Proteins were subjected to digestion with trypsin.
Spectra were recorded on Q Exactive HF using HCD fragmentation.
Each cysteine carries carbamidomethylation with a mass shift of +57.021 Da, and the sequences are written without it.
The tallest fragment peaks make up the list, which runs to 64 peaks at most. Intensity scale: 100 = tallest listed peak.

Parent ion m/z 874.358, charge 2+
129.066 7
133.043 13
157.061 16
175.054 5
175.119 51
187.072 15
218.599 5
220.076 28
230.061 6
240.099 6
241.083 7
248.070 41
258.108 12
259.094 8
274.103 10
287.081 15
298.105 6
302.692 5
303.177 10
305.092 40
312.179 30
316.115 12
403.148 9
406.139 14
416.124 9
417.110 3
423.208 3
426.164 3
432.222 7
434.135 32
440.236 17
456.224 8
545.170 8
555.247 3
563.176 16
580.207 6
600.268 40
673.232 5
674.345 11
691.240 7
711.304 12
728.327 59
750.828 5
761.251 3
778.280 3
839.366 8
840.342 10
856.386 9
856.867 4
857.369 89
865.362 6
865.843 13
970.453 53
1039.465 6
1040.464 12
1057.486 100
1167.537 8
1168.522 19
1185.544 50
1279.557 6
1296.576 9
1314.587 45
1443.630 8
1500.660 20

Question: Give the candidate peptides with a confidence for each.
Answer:
1. CSGEEQSLEQCQHR (0.99)

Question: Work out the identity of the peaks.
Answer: 133.043: a1, 175.119: y1, 187.072: internal GE, 220.076: a2, 230.061: b2-H2O, 240.099: internal EQ-H2O, 241.083: internal EE-H2O, 248.070: b2, 258.108: internal EQ, 259.094: internal EE, 274.103: internal SGE, 287.081: b3-H2O, 298.105: internal GEE-H2O, 305.092: b3, 312.179: y2, 316.115: internal GEE, 403.148: internal SGEE, 406.139: a4, 416.124: b4-H2O, 423.208: y3-NH3, 434.135: b4, 440.236: y3, 545.170: b5-H2O, 563.176: b5, 600.268: y4, 673.232: b6-H2O, 691.240: b6, 711.304: y5-NH3, 728.327: y5, 750.828: y12++, 839.366: y6-H2O, 840.342: y6-NH3, 857.369: y6, 865.362: precursor-H2O++, 865.843: precursor-NH3++, 970.453: y7, 1040.464: y8-NH3, 1057.486: y8, 1167.537: y9-H2O, 1168.522: y9-NH3, 1185.544: y9, 1296.576: y10-H2O, 1314.587: y10, 1443.630: y11, 1500.660: y12

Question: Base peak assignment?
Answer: m/z 1057.486 corresponds to y8, i.e. the last 8 residues (SLEQCQHR), charge 1+.

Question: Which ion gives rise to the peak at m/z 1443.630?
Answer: m/z: 1443.630 | Ion: y11 | Description: the last 11 residues (EEQSLEQCQHR), charge 1+